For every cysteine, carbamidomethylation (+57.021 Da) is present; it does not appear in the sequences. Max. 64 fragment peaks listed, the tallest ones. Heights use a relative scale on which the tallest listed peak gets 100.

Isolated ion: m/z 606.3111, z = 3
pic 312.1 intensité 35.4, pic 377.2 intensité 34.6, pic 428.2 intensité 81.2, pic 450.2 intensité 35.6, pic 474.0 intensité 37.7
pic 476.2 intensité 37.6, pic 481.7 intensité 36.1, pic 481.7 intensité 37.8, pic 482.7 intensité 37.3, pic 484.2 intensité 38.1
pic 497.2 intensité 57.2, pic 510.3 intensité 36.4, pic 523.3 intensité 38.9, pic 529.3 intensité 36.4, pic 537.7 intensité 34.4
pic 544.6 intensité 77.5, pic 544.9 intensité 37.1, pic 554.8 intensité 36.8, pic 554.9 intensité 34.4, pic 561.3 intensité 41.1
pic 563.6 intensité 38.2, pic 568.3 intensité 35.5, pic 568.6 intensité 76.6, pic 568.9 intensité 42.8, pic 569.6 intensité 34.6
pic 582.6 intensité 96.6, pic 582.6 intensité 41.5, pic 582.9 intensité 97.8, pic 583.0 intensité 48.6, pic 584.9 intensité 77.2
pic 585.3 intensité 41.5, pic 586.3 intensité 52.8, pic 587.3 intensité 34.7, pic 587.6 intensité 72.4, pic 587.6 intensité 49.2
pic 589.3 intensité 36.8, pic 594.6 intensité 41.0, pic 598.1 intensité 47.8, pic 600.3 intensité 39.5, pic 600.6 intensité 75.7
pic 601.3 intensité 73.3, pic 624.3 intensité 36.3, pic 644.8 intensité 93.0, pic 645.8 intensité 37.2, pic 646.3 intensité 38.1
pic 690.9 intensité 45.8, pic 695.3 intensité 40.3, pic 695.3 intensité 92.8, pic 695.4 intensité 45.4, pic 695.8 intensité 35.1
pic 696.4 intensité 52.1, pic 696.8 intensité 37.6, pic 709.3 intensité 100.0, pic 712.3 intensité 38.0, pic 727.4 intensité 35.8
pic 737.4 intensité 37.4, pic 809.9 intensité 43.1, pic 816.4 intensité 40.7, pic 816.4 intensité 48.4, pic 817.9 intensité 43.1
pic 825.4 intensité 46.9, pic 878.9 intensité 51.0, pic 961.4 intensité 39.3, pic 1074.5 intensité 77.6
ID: ANK(gg)TLTIHDSGIGM(ox)TK, 99%
Elemental formula: C75H129N23O27S; Precursor mass error: -1.9 ppm; Cleavages seen: 7 of 15; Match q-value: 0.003; Precursor neutral mass: 1815.911 Da; Order taken from the database: A1-N2, L5-T6, S10-K16
Ions assigned: 428.2 b3; 497.2 b8(2+); 529.3 b4; 537.7 y10(2+); 554.8 b9(2+); 600.6 p-H2O(3+); 644.8 y12(2+); 695.3 y13(2+); 709.3 y7; 816.4 y14(2+); 961.4 y9; 1074.5 y10

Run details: Organism: Euglena gracilis. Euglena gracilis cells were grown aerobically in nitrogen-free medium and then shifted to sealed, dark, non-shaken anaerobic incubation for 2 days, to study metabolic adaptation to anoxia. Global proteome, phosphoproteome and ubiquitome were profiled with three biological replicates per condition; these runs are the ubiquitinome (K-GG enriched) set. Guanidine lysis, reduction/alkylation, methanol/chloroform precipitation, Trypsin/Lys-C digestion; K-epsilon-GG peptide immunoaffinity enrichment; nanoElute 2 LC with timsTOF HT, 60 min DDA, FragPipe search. Recorded for this sample: strain: NIES-48; material: cells; treatment: anaerobic (sealed, dark, no shaking, 2 days); medium: nitrogen-free modified Cramer-Myers medium pH 3.5; extract: K-epsilon-GG ubiquitin remnant peptide enrichment; method: timsTOF HT, 60 min gradient, DDA. Digestion was done with trypsin. Low-resolution MS/MS; allow 0.5 m/z on fragment masses.